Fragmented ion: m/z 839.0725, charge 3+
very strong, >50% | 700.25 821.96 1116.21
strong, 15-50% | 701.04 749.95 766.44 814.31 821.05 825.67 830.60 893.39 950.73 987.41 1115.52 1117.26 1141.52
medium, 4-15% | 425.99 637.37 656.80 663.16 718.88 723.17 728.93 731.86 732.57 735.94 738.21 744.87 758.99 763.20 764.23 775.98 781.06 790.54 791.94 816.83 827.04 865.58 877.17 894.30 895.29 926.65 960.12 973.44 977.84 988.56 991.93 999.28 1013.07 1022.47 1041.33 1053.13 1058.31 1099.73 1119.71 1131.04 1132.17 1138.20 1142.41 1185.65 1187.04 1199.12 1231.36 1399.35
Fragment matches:
763.20 y_7
700.25 y_13++
749.95 y_14++
814.31 y_15++
1115.52 y_21++
877.17 b_17++
1141.52 b_22++
893.39 y_17++ or y_8-NH3
Candidate sequences:
#1 ADVPAYLTGEVPGDYGFDPFGLSK: fairly high
Molecular formula: C117H167N25O37
Cleavages seen: 6 of 23
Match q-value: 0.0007
Protein: Chlorophyll a-b binding protein, chloroplastic (KP509_04G028300, A0A8T2UXT2)
Residues: 77-100
Taxon: Ceratopteris richardii
Neutral mass: 2514.196 Da

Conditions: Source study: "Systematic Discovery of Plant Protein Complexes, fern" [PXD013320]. Sample species: Ceratopteris richardii. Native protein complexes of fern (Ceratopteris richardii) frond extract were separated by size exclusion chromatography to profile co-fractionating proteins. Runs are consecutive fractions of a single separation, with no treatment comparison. Conditions of this sample: run type: fraction series; material: frond extract; extract: native extract, size exclusion chromatography. Proteins were cut into peptides with trypsin. The peptides were measured on Orbitrap Fusion. Expect fragment mass errors of up to 0.5 m/z.